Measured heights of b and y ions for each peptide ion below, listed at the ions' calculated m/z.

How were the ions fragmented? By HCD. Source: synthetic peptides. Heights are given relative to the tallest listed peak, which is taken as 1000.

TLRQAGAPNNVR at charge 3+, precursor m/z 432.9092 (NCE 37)
'175.119': 250 "y1"
'186.124': 50 "b3^2"
'215.139': 30 "b2"
'250.153': 20 "b4^2"
'274.187': 80 "y2"
'285.672': 10 "b5^2"
'300.167': 310 "y5^2"
'314.182': 10 "b6^2"
'371.240': 150 "b3"
'388.230': 210 "y3"
'499.299': 110 "b4"
'502.273': 800 "y4"
'541.794': 80 "y10^2"
'570.336': 60 "b5"
'598.336': 40 "y11^2"
'599.326': 1000 "y5"
'627.357': 570 "b6"
'698.394': 230 "b7"
'727.385': 60 "y7"
'798.422': 10 "y8"

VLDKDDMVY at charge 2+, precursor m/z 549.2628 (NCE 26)
'182.081': 1000 "y1"
'213.160': 110 "b2"
'281.150': 120 "y2"
'328.187': 10 "b3"
'409.192': 50 "b7^2"
'456.282': 10 "b4"
'458.726': 30 "b8^2"
'571.309': 20 "b5"
'686.336': 70 "b6"
'770.339': 20 "y6"
'817.376': 930 "b7"
'885.366': 290 "y7"
'916.444': 880 "b8"
'998.450': 70 "y8"

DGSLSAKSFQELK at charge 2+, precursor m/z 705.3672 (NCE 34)
'147.113': 840 "y1"
'173.056': 240 "b2"
'260.088': 1000 "b3"
'260.197': 770 "y2"
'330.172': 10 "b7^2"
'373.172': 110 "b4"
'389.239': 190 "y3"
'440.250': 70 "y7^2"
'460.204': 100 "b5"
'475.769': 40 "y8^2"
'511.251': 70 "b10^2"
'517.298': 140 "y4"
'519.285': 230 "y9^2"
'531.241': 70 "b6"
'619.343': 170 "y11^2"
'632.314': 40 "b12^2"
'647.854': 300 "y12^2"
'659.336': 60 "b7"
'664.366': 180 "y5"
'746.368': 90 "b8"
'751.398': 600 "y6"
'879.493': 370 "y7"
'893.436': 70 "b9"
'950.531': 350 "y8"
'1021.495': 80 "b10"
'1037.563': 640 "y9"
'1150.537': 140 "b11"
'1263.622': 30 "b12"

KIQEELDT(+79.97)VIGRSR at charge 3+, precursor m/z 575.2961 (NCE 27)
'175.119': 99 "y1"
'238.140': 132 "y4^2"
'242.186': 165 "b2"
'294.682': 209 "y5^2"
'344.217': 670 "y6^2"
'370.245': 88 "b3"
'434.724': 143 "y7^2"
'492.237': 88 "y8^2"
'499.287': 55 "b4"
'548.779': 110 "y9^2"
'588.358': 66 "y5"
'613.300': 110 "y10^2"
'677.822': 297 "y11^2"
'741.414': 88 "b6"
'741.851': 670 "y12^2"
'798.393': 1000 "y13^2"
'856.441': 286 "b7"

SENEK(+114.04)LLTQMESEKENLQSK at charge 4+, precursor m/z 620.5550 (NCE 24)
'147.113': 40 "y1"
'217.082': 220 "b2"
'234.145': 20 "y2"
'351.656': 30 "b5^2"
'362.203': 20 "y3"
'408.198': 40 "b6^2"
'460.167': 60 "b4"
'464.740': 30 "b7^2"
'484.233': 60 "y12^3"
'515.264': 40 "b8^2"
'517.915': 130 "y13^3"
'531.775': 100 "y9^2"
'555.610': 50 "y14^3"
'579.293': 30 "b9^2"
'593.305': 20 "y15^3"
'596.296': 200 "y10^2"
'661.816': 390 "y11^2"
'674.018': 90 "y16^3"
'702.305': 80 "b5"
'717.032': 50 "y17^3"
'718.373': 60 "y6"
'725.846': 340 "y12^2"
'749.358': 150 "b18^3"
'755.046': 390 "y18^3"
'776.370': 1000 "y13^2"
'815.389': 250 "b6"
'832.912': 270 "y14^2"
'889.454': 100 "y15^2"
'928.473': 100 "b7"

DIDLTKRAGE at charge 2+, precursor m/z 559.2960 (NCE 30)
'148.060': 70 "y1"
'205.082': 30 "y2"
'229.118': 380 "b2"
'276.119': 20 "y3"
'331.185': 50 "y6^2"
'344.145': 630 "b3"
'387.727': 340 "y7^2"
'421.740': 40 "b7^2"
'432.220': 160 "y4"
'445.241': 1000 "y8^2"
'457.229': 60 "b4"
'485.769': 40 "b9^2"
'501.783': 520 "y9^2"
'558.277': 60 "b5"
'560.315': 350 "y5"
'661.363': 660 "y6"
'774.447': 300 "y7"
'842.473': 30 "b7"
'889.474': 710 "y8"